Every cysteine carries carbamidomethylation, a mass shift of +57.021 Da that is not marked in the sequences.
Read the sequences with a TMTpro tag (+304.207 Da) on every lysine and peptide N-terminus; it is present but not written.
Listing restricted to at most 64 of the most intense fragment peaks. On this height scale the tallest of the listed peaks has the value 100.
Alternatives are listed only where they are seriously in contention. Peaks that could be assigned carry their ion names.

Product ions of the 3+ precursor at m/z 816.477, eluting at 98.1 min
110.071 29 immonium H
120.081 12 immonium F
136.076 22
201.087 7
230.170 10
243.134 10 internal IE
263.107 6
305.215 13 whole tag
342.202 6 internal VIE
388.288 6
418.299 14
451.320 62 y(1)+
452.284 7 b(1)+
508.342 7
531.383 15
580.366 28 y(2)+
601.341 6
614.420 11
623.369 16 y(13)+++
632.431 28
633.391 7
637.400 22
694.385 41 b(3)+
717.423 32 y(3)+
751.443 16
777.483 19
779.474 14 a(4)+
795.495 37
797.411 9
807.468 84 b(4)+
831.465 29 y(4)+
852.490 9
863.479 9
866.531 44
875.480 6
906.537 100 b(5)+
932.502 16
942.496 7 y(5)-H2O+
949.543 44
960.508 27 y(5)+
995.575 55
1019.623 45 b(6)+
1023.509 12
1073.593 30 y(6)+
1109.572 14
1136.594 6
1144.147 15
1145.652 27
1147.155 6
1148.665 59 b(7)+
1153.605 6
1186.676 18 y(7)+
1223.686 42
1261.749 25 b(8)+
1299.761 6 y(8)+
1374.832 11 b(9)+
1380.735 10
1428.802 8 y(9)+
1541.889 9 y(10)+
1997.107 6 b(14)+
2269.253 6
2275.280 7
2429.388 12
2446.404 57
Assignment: FQNIVIEILIENHEK (confidence 0.99)
Chemical formula: C100[13C]14H185N23[15N]4O31
Calculated monoisotopic mass: 2446.4081 Da
Intensity explained: 53%
Cleavages seen: 14 of 14
Protein's organism: Rattus norvegicus
Measured neutral mass: 2446.409 Da
Residues the ladder does not order: none
Likely also present: LLTYAEIDICPTNWK/3 at m/z 815.78, with b(2)+ 531.383 | b(3)+ 632.431 | y(2)+ 637.400 | y(3)+ 751.443 | b(4)+ 795.495 | y(4)+ 852.490 | b(5)+ 866.531 | y(5)+ 949.543 | b(6)+ 995.575 | y(6)+ 1109.572 | b(8)+ 1223.686

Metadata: The specimen is from Rattus norvegicus. Sample details: material: hippocampus; time: young adult (8 weeks old at start); tmt mix: ethanol gavage and water gavage rats; fraction: 12. Peptides were generated by digestion with trypsin. For these measurements the instrument was Q Exactive HF.